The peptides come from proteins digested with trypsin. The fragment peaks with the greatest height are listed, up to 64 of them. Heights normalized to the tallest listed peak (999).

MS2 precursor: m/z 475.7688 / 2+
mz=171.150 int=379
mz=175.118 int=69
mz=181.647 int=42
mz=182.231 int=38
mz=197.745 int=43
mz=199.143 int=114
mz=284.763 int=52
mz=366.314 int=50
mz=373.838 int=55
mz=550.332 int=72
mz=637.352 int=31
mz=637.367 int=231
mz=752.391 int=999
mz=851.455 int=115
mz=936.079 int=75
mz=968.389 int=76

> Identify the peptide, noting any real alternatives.
VVDSLYVR (firm)

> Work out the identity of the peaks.
171.15 (a2) | 175.12 (y1) | 199.14 (b2) | 550.33 (y4) | 637.37 (y5) | 752.39 (y6) | 851.46 (y7)

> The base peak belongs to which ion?
m/z 752.391 is y6: the last 6 residues (DSLYVR), charge 1+.